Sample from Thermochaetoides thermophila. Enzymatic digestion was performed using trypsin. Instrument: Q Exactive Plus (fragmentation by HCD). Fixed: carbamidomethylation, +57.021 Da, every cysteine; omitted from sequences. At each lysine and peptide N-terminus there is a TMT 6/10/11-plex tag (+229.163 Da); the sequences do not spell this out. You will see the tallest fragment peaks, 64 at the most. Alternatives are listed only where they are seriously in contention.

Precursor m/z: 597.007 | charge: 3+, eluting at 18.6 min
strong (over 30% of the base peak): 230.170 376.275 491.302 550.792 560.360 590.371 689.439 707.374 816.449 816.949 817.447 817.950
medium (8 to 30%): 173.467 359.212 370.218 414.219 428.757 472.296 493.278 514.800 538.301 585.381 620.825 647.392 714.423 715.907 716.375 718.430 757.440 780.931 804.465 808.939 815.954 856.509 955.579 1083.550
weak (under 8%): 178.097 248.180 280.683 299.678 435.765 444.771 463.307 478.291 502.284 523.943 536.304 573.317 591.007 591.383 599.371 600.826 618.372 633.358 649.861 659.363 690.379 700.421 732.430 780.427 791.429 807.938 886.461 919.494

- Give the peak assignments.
    230.170 cleaved tag
  359.212 b1+
  376.275 y1+
  435.765 b5++
  472.296 b2+
  491.302 y2+
  493.278 b6++
  538.301 y7++
  550.792 b7++
  585.381 b3+
  590.371 y3+
  591.007 precursor-H2O+++
  649.861 b9++
  659.363 y9++
  689.439 y4+
  707.374 b10++
  714.423 b4+
  715.907 y10++
  804.465 y5+
  919.494 y6+
  1083.550 b7-NH3+

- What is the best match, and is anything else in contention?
  1) ELLERDDVVDK (0.99)

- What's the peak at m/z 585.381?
  m/z 585.381 = b3+; the first 3 residues (ELL), charge 1+.

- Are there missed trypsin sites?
  Number missed: 1, directly after R5.

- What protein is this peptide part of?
  Eukaryotic translation initiation factor 3 subunit E (INT6, G0S383, Chaetomium thermophilum), residues 115 to 125.

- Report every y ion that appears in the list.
  y1, y2, y3, y4, y5, y6, y7, y9 and y10.